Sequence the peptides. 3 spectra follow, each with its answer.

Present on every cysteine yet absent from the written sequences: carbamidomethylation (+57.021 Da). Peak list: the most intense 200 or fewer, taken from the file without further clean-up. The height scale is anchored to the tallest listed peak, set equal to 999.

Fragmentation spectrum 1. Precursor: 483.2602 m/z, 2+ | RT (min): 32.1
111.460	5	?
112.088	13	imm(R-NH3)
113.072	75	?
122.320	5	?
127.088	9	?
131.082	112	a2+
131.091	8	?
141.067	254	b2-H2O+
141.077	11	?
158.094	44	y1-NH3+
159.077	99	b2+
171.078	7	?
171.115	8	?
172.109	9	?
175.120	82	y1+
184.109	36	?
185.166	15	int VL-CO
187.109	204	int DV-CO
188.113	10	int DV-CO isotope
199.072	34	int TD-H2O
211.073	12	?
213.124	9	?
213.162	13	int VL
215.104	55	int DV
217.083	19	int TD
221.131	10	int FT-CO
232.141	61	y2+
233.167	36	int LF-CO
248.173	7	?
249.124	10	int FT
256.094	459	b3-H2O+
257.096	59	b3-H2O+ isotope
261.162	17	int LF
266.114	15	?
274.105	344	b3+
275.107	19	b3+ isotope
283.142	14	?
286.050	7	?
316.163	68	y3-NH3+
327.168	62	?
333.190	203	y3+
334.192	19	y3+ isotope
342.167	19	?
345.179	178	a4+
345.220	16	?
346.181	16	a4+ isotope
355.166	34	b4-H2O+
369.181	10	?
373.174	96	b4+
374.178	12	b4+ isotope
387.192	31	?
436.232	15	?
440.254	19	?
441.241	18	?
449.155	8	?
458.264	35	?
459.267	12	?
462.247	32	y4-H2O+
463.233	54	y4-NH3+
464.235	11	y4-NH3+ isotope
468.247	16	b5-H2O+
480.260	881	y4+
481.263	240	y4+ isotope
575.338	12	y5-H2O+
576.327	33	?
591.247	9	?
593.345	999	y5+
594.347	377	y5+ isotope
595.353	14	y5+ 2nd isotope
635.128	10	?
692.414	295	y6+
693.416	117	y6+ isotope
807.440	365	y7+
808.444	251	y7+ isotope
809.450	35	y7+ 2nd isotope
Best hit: GTDVLFTGR [0.99]
Modifications: none | Protein match: Putative hydrolase DDAH2 (DDAH2, O95865) | Residues: 126-134 | Neutral mass: 964.506 Da

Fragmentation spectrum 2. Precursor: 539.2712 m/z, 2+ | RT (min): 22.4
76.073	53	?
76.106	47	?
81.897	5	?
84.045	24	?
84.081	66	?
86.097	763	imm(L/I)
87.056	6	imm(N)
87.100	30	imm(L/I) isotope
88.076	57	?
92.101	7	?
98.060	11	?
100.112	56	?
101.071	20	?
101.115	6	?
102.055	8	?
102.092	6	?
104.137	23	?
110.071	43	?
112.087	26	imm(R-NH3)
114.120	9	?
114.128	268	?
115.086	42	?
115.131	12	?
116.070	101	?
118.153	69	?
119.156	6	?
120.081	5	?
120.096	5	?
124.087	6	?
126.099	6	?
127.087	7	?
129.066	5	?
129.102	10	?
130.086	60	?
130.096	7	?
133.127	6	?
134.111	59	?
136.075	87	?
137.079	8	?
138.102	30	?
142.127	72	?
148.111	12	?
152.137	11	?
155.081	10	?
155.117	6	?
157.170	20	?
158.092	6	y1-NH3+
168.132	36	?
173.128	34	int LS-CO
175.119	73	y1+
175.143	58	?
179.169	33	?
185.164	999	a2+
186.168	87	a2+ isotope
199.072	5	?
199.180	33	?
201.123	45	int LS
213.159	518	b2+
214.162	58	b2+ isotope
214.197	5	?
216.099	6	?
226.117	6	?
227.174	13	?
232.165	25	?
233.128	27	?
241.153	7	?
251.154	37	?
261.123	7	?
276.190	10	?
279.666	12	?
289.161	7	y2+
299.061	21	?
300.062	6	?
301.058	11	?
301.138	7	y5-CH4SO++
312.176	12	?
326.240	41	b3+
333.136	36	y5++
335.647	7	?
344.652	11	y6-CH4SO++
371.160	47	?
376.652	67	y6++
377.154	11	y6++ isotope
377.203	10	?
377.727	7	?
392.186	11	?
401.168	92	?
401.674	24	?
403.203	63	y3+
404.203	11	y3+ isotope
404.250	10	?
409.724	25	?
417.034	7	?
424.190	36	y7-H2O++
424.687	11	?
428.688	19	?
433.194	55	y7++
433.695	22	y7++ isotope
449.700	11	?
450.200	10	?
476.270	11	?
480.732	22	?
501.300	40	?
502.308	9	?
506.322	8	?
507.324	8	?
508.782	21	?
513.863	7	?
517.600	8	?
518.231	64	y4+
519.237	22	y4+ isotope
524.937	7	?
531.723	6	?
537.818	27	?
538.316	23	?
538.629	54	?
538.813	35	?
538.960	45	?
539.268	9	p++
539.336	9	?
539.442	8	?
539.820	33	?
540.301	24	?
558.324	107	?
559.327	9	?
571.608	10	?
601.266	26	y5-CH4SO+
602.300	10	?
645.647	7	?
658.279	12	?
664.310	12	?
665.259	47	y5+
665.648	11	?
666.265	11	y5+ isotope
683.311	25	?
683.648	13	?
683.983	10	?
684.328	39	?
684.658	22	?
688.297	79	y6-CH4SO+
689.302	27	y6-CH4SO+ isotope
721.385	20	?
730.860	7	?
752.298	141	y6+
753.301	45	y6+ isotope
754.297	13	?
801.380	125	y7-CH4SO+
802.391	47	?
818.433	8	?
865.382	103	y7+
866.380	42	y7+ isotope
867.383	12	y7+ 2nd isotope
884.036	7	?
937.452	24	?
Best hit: IVLSM[Oxidation]DNNR [0.99]
Modifications: oxidation on M5 | Protein match: Keratin, type II cytoskeletal 72 (KRT72, Q14CN4) | Residues: 280-288 | Neutral mass: 1076.528 Da

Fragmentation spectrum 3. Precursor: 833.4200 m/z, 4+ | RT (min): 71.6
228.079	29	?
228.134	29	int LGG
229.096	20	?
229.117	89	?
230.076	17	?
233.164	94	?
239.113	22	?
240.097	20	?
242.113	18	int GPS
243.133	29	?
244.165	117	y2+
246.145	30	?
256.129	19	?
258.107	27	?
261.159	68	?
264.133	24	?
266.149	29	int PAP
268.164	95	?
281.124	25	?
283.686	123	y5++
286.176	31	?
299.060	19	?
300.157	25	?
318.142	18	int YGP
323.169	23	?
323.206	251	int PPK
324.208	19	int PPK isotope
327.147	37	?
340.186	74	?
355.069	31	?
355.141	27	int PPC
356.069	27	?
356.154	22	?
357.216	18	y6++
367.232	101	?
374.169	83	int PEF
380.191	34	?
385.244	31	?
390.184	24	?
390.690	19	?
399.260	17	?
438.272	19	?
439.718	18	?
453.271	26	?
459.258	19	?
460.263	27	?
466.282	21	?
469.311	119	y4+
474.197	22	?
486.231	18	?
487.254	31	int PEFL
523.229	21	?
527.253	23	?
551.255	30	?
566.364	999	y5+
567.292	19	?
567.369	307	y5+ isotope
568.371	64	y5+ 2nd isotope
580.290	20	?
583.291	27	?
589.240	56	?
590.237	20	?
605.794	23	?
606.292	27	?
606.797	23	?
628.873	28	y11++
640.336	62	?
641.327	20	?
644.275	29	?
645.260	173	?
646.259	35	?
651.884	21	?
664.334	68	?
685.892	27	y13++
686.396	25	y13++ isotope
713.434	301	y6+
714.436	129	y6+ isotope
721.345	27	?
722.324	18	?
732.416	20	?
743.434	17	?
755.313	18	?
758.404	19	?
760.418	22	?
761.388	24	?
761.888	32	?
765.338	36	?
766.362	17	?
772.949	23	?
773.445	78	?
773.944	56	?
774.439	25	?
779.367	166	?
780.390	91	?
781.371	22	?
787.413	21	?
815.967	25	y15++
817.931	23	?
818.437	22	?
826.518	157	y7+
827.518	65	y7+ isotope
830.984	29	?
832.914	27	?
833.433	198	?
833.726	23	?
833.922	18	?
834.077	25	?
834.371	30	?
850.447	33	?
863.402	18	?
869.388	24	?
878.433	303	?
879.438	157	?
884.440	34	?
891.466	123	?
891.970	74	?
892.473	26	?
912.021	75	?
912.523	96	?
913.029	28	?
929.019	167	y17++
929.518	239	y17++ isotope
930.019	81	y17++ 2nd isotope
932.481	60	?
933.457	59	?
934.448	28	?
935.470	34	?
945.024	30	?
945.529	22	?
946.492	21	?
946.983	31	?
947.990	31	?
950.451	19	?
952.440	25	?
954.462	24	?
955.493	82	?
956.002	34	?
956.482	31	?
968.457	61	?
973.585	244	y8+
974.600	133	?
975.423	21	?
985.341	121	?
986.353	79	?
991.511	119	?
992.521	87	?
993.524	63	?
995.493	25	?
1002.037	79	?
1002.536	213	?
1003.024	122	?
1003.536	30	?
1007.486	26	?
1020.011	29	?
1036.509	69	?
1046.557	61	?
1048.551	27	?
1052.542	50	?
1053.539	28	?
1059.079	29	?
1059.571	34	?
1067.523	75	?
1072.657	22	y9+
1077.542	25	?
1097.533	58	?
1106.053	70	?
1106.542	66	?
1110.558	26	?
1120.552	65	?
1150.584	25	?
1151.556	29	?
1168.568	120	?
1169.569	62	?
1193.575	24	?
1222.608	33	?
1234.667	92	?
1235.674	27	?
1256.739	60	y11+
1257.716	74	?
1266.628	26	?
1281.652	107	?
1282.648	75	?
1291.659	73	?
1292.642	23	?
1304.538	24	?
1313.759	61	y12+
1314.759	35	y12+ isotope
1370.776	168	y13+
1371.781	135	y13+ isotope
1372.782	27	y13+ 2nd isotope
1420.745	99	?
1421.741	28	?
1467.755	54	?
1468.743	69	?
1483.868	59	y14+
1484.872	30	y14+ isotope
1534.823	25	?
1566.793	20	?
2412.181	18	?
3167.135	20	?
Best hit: [Carbamyl]-ESKYGPPCPSCPAPEFLGGPSVFLFPPKPK [0.90]
Modifications: carbamylation on the N-terminus | Protein match: Immunoglobulin heavy constant gamma 4 (IGHG4, P01861) | Residues: 99-128 | Neutral mass: 3329.651 Da

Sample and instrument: Organism(s): Homo sapiens. The experiment used HCD for fragmentation.